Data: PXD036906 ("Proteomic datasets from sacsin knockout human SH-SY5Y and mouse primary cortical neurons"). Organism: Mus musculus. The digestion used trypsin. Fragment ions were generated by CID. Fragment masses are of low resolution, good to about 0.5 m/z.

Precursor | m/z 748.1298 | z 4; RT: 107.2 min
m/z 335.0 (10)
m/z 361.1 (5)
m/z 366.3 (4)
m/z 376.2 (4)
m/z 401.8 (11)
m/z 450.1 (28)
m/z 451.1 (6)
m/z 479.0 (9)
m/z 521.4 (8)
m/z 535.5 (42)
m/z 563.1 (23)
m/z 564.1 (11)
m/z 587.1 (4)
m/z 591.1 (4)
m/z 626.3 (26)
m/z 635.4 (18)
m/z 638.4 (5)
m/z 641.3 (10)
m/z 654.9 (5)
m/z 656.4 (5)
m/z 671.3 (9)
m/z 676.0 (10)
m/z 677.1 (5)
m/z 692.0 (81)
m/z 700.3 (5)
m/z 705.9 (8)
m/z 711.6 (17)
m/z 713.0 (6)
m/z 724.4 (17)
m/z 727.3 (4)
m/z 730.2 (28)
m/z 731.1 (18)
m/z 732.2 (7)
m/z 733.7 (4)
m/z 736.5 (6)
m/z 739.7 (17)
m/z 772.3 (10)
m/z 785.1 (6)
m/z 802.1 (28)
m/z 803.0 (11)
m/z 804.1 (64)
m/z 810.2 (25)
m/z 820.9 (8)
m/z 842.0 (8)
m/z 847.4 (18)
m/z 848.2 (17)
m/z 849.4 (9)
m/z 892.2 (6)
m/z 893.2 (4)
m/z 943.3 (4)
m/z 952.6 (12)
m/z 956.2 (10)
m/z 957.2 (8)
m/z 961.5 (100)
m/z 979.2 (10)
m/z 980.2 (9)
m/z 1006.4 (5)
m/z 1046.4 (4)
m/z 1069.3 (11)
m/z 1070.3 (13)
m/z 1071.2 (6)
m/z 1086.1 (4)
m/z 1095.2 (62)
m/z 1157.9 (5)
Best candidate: (tmt)-MPGTDAPGIPAALAFGSQVSDTLLDC(cam)R - 99%
Mods: a TMT 6/10/11-plex tag on the N-terminus and carbamidomethylation on C26; Matched intensity: 30%; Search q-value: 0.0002; Organism: Mus musculus; Observed mass: 2988.490 Da; Order taken from the database: P2-A6, P7-I9, P10-L13, A14-V19, D21-L23, L24-D25, C26-R27
What each peak is: 335.0 = y2 | 361.1 = b1 | 450.1 = y3 or b7²⁺ | 563.1 = y4 | 564.1 = y4 isotope | 676.0 = y5 or y12²⁺ | 711.6 = b13²⁺ | 802.1 = b6 | 803.0 = b6 isotope | 892.2 = y7 | 893.2 = y7 isotope | 956.2 = b8 or b18²⁺ | 961.5 = y18²⁺ | 979.2 = y8 | 1069.3 = b9